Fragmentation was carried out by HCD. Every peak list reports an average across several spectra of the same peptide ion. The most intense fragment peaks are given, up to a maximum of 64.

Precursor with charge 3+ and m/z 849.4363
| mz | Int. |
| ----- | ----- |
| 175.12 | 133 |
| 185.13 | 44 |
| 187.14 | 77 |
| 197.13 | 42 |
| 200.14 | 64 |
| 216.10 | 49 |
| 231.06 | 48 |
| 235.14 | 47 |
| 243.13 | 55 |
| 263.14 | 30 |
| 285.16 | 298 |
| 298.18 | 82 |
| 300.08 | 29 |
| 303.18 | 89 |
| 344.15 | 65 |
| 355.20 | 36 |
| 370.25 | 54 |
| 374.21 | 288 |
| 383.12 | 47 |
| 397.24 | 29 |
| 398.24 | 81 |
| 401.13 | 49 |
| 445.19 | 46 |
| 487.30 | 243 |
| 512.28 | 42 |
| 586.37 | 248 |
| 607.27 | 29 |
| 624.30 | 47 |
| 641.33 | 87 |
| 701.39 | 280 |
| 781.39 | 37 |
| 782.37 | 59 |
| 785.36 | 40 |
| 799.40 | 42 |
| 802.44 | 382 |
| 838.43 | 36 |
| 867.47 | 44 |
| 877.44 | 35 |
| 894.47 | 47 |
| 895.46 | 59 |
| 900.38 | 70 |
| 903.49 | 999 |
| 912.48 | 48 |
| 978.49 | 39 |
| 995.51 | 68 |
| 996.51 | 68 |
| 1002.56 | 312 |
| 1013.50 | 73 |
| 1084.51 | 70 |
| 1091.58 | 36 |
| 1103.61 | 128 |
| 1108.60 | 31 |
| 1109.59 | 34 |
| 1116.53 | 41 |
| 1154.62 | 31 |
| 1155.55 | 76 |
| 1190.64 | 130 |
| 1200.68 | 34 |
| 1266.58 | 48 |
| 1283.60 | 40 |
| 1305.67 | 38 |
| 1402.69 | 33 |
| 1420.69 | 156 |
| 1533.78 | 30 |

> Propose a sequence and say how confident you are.
1. AVNLNEGTLTLN[Deamidated]DSTVTTDVIAQR	0.99

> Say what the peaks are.
y1 at 175.12 | int(IA) at 185.13 | int(N[Deamidated]D) at 231.06 | b3 at 285.16 | y2 at 303.18 | int(LN[Deamidated]D) at 344.15 | a4 at 370.25 | y3 at 374.21 | b4 at 398.24 | int(TLN[Deamidated]D) at 445.19 | y4 at 487.30 | b5 at 512.28 | y5 at 586.37 | b6-NH3 at 624.30 | b6 at 641.33 | y6 at 701.39 | b8-H2O at 781.39 | b8-NH3 at 782.37 | b8 at 799.40 | y7 at 802.44 | b9-H2O at 894.47 | b9-NH3 at 895.46 | y8 at 903.49 | b9 at 912.48 | b10-H2O at 995.51 | b10-NH3 at 996.51 | y9 at 1002.56 | y10 at 1103.61 | b11-H2O at 1108.60 | b11-NH3 at 1109.59 | y11 at 1190.64 | y12 at 1305.67 | y13-H2O at 1402.69 | y13 at 1420.69 | y14 at 1533.78

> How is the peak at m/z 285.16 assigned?
mz=285.16; ion=b3; description=the first 3 residues (AVN), charge 1+